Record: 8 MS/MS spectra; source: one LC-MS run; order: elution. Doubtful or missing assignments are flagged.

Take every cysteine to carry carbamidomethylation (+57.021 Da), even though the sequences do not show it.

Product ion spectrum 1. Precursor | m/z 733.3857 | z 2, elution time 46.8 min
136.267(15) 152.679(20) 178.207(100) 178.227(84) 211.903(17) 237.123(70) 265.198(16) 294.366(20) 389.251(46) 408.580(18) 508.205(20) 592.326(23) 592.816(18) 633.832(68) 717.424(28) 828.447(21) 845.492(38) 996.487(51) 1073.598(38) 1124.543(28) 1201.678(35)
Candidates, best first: {"TYQDIQNTIK[GG]K": "80%", "TYQDIQNTIKK[GG]": "15%"}
Assigned peaks (best match):
m/z 237.123: a2
m/z 389.251: y2
m/z 845.492: y6
m/z 1073.598: y8
m/z 717.424: y5
m/z 592.326: y9-18^2
m/z 508.205: b4
m/z 592.816: y9-17^2

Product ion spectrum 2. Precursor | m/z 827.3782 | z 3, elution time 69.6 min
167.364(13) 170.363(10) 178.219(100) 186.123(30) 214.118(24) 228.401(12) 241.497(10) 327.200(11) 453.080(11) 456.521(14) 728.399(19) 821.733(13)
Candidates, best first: {"NVIDGDLCEQFNSMEPNK[GG]QK": "55%"}
Assigned peaks:
m/z 186.123: a2
m/z 214.118: b2
m/z 728.399: y5
m/z 327.200: b3

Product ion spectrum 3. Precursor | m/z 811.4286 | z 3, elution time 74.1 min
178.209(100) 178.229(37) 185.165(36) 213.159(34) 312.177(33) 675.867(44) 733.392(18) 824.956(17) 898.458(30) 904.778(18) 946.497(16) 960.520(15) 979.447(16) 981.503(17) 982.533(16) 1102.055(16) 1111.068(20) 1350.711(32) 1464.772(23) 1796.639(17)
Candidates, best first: {"VLEEANQAINPK[GG]LMQLVDHR": "90%"}
PTMs: a diglycine remnant of ubiquitin on K12
Elemental formula: C104H174N32O33S
Precursor error: -0.1 ppm
Intensity explained: 51%
Bonds covered: 7 of 19
Residues the ladder does not order: V1-L2, A5-Q7, A8-I9, P11-L13, M14-D18, H19-R20
Assigned peaks:
m/z 675.867: y10^2
m/z 185.165: a2
m/z 213.159: b2
m/z 312.177: y2
m/z 1350.711: y10
m/z 898.458: y7
m/z 1464.772: y11
m/z 824.956: y13^2
m/z 981.503: y16^2
m/z 1102.055: y18-17^2

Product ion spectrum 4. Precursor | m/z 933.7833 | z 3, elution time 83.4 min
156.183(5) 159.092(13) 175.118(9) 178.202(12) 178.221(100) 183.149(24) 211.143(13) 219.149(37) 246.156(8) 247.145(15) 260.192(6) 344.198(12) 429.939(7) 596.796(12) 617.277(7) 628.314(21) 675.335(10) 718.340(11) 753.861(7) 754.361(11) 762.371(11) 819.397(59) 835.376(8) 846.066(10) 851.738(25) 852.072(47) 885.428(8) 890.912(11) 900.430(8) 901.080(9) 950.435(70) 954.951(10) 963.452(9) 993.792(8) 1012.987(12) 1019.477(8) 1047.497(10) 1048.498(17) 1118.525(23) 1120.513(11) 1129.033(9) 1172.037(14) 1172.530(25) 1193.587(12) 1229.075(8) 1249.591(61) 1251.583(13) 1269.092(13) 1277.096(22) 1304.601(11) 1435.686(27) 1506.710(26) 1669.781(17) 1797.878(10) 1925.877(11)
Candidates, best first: {"VFPLSCAVQQYAWGK[GG]MGSNSEVAR": "99%"}
PTMs: a diglycine remnant of ubiquitin on K15
Elemental formula: C122H187N35O37S2
Precursor error: +0.4 ppm
Intensity explained: 72%
Bonds covered: 17 of 23
Residues the ladder does not order: V1-F2, S5-C6, N19-V22
Assigned peaks:
m/z 950.435: y9
m/z 1249.591: y11
m/z 819.397: y8
m/z 852.072: y22^3+i
m/z 219.149: a2
m/z 1435.686: y12
m/z 1506.710: y13
m/z 1172.530: y20^2+i
m/z 851.738: y22^3
m/z 183.149: internal PL-28
m/z 1277.096: y22^2
m/z 628.314: internal PLSCAV
m/z 1669.781: y14
m/z 1048.498: y18^2
m/z 247.145: b2
m/z 1172.037: y20^2
m/z 159.092: immonium W
m/z 1269.092: b22-17^2
m/z 211.143: internal PL
m/z 344.198: b3
m/z 1012.987: y17^2
m/z 596.796: y10^2
m/z 718.340: y12^2
m/z 754.361: y13^2+i
m/z 1925.877: y16
m/z 762.371: y7
m/z 1304.601: b23-17^2
m/z 890.912: y15-17^2
m/z 954.951: y16-17^2
m/z 675.335: y6
m/z 963.452: y16^2
m/z 175.118: y1
m/z 1019.477: b17^2
m/z 835.376: y14^2
m/z 246.156: y2
m/z 753.861: y13^2

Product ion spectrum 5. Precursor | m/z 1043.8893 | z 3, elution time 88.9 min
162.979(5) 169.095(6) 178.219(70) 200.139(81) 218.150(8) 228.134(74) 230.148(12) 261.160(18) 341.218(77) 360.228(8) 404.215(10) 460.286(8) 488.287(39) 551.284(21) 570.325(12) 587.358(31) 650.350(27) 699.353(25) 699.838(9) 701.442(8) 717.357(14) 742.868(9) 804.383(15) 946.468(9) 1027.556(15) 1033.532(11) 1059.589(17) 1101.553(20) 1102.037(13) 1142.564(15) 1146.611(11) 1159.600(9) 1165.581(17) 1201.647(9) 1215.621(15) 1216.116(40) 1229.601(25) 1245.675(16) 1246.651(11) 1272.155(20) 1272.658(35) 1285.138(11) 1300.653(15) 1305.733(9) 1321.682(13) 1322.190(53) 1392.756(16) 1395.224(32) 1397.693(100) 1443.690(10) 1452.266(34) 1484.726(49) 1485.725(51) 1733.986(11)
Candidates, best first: {"NILFVITKPDVYK[GG]SPASDTYIVFGEAK": "50%", "NILFVITK[GG]PDVYKSPASDTYIVFGEAK": "45%"}
Assigned peaks (best match):
m/z 1397.693: y13
m/z 200.139: a2
m/z 341.218: b3
m/z 228.134: b2
m/z 1485.725: y14+i
m/z 1484.726: y14
m/z 1216.116: y21^2+i
m/z 488.287: b4
m/z 1272.658: y22^2+i
m/z 1395.224: y24^2
m/z 587.358: b5
m/z 650.350: y6
m/z 1229.601: y11
m/z 699.353: y13^2
m/z 551.284: y5
m/z 1272.155: y22^2
m/z 261.160: internal LF
m/z 1215.621: y21^2
m/z 1142.564: y10
m/z 1027.556: y9
m/z 1300.653: y12
m/z 717.357: internal PDVYK[GG]
m/z 1321.682: y23^2
m/z 570.325: b5-17
m/z 230.148: internal TK
m/z 404.215: y4
m/z 742.868: y14^2
m/z 360.228: internal LFV
m/z 218.150: y2
m/z 169.095: internal PA

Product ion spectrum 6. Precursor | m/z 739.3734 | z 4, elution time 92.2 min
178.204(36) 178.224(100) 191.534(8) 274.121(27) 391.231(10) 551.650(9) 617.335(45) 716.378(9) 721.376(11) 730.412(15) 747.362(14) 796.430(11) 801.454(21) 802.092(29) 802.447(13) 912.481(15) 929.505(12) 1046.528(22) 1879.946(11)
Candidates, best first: {"LCYDPDFEK[GG]LKPEYLQALPEMLK": "50%", "LCYDPDFEKLK[GG]PEYLQALPEMLK": "40%"}
Assigned peaks (best match):
m/z 617.335: y5
m/z 274.121: b2
m/z 801.454: y7
m/z 912.481: y8-17
m/z 730.412: y6
m/z 929.505: y8
m/z 391.231: y3
m/z 716.378: y12^2

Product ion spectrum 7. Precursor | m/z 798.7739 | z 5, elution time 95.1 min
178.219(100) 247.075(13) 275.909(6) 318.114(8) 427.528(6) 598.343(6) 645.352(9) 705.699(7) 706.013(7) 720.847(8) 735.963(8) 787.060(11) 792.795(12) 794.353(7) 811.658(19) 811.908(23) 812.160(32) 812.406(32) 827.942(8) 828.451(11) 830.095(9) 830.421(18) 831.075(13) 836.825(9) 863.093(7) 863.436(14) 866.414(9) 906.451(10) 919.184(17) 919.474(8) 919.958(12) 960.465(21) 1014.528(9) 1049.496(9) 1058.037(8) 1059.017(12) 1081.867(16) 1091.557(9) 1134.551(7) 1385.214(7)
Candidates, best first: {"MDAPDGCPPAVYEVMK[GG]NCWHLDAAMRPSFLQLR": "90%"}
PTMs: a diglycine remnant of ubiquitin on K16
Elemental formula: C173H265N49O50S5
Precursor error: +0.7 ppm
Intensity explained: 18%
Bonds covered: 8 of 32
Residues the ladder does not order: M1-D2, P4-C7, P8-V11, Y12-E13, V14-K16, N17-W19, H20-D22, A23-R33
Assigned peaks:
m/z 960.465: y22^3
m/z 1081.867: y26^3
m/z 247.075: b2
m/z 1049.496: y17-17^2
m/z 645.352: y11^2
m/z 827.942: y14^2
m/z 1058.037: y17^2
m/z 318.114: b3
m/z 863.093: y20^3

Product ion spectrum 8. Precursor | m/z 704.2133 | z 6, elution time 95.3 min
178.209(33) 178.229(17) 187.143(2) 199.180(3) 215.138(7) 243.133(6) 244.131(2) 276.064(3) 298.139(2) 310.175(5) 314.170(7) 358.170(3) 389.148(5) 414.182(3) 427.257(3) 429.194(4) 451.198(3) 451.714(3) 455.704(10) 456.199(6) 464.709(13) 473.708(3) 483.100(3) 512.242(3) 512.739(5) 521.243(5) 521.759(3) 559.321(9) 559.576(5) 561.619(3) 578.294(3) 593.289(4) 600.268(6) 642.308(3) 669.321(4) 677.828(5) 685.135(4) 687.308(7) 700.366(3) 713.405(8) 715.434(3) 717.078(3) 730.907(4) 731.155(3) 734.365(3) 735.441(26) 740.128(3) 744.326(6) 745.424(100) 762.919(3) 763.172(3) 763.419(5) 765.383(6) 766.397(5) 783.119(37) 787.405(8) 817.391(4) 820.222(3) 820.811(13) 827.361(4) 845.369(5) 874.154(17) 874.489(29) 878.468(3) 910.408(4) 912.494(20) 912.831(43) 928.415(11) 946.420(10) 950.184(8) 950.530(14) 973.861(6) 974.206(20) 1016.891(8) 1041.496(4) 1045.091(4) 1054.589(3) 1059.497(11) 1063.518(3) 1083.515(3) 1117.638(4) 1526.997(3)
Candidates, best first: {"K[GG]DGNASGTTLLEALDCILPPTRPTDKPLRLPLQDVYK": "90%"}
PTMs: a diglycine remnant of ubiquitin on K1
Elemental formula: C185H307N51O59S
Precursor error: +1.2 ppm
Intensity explained: 65%
Bonds covered: 17 of 36
Residues the ladder does not order: K1-D2, G3-A5, P19-D25, K26-V35, Y36-K37
Assigned peaks:
m/z 745.424: y19^3
m/z 912.831: y23^3+i
m/z 783.119: y20^3
m/z 874.489: y22^3+i
m/z 735.441: y12^2
m/z 912.494: y23^3
m/z 874.154: y22^3
m/z 820.811: y21^3
m/z 464.709: b9-18^2
m/z 928.415: b9-18
m/z 1059.497: b10
m/z 946.420: b9
m/z 950.184: y24^3
m/z 1016.891: y26^3
m/z 215.138: internal TL
m/z 687.308: b6
m/z 314.170: internal LEA
m/z 973.861: y25^3
m/z 243.133: internal LE
m/z 600.268: b5
m/z 744.326: b7
m/z 389.148: internal LDC
m/z 677.828: b13-18^2
m/z 521.243: b10-18^2
m/z 845.369: b8
m/z 310.175: y2
m/z 1117.638: y19^2
m/z 429.194: internal EALD
m/z 1041.496: b10-18
m/z 827.361: b8-18
m/z 473.708: b9^2
m/z 642.308: b12-18^2
m/z 276.064: internal DC
m/z 1054.589: y27^3
m/z 578.294: b11-17^2
m/z 734.365: b14-18^2
m/z 414.182: b8-18^2
m/z 358.170: b2
m/z 187.143: internal TL-28

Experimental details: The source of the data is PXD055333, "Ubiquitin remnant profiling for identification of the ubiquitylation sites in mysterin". Organism: Homo sapiens. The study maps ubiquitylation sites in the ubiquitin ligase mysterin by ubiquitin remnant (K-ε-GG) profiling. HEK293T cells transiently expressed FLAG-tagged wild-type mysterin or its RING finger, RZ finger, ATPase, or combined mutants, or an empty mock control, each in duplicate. Recorded for this sample: strain: HEK293T; material: cells; genotype: mysterin RING finger mutant (H4014N) overexpression; extract: K-ε-GG ubiquitin remnant peptide enrichment. Digestion of the proteins employed trypsin. The mass spectrometer used was Orbitrap Fusion Lumos, with HCD as the fragmentation method.